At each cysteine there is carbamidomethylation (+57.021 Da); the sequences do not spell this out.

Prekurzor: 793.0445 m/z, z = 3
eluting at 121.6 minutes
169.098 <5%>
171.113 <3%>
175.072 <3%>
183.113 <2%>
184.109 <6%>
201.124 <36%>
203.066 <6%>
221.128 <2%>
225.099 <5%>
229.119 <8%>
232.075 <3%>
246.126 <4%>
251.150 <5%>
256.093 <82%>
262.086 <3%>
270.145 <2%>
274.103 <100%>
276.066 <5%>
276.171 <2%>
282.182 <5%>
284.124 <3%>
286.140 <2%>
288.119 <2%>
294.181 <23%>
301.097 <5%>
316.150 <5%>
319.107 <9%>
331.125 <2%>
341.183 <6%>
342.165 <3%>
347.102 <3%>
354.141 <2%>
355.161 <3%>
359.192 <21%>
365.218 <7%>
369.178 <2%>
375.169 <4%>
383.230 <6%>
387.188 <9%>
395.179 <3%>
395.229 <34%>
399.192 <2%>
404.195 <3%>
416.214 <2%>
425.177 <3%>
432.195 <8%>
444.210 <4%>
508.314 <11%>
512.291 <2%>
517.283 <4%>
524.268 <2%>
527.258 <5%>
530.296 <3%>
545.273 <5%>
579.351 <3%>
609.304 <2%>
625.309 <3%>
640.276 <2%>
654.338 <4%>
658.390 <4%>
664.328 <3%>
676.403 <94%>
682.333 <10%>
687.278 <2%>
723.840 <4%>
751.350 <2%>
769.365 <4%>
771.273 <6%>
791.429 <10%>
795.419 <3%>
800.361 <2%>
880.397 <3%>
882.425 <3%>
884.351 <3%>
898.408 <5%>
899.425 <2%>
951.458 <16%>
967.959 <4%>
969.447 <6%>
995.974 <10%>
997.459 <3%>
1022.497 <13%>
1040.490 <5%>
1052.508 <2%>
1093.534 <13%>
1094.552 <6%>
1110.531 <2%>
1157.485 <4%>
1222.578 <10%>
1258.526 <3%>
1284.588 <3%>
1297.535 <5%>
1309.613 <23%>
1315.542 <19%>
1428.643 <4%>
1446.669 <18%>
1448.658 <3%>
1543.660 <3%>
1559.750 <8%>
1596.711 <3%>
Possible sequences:
1. ASDLGTCILHSEAACDPALTFK, probability 0.99
Mods: only the fixed ones
Molecular formula: C101H161N27O35S2
Calculated mass: 2376.1090 Da
Intensity explained: 78%
Cleavages seen: 17 of 21
Protein match: Pentacotripeptide-repeat region of PRORP domain-containing protein (LtaPh_2904451, A0A640KL19)
Precursor neutral mass: 2376.112 Da
Order not fixed by the main ion series: S2-D3, T6-I8, F21-K22
Annotation: b_3 (274.103) | y_6 (676.403) | b_3-H2O (256.093) | int. DL-CO (201.124) | y_3 (395.229) | y_12 (1309.613) | y_2 (294.181) | a_4 (359.192) | y_13 (1446.669) | y_8 (951.458) | y_9 (1022.497) | y_10 (1093.534) | y_4 (508.314) | y_11 (1222.578) | y_18++ (995.974) | y_7 (791.429) | int. GTC (319.107) | b_4 (387.188) | int. DL (229.119) | y_14 (1559.750) | int. SD (203.066) | int. PALT (383.230) | int. LH (251.150) | int. CD (276.066) | int. GTC-H2O (301.097) | int. HS (225.099) | int. PA (169.098) | int. SDL (316.150) | int. PAL (282.182) | y_6-H2O (658.390) | b_5 (444.210) | y_21+++ (769.365) | y_13++ (723.840) | int. TCI (375.169) | int. TC (262.086) | int. AC (232.075) | int. DPA (284.124) | int. SD-CO (175.072) | int. LG (171.113) | b_12 (1284.588) | y_5 (579.351) | int. ACD (347.102) | int. PALTF (530.296) | int. HSEA (425.177) | b_4-H2O (369.178) | int. DLG (286.140) | a_5 (416.214) | int. SEA (288.119) | y_19++ (1052.508) | y_2-H2O (276.171) | b_8-H2O (800.361) | int. CILH (524.268) | int. HSE (354.141) | b_7-H2O (687.278)

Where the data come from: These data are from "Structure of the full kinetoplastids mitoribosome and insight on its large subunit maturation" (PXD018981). Species listed for the study: Leishmania tarentolae and Trypanosoma cruzi cruzi. Protein digestion was performed with trypsin. Data were collected with HCD fragmentation on Q Exactive.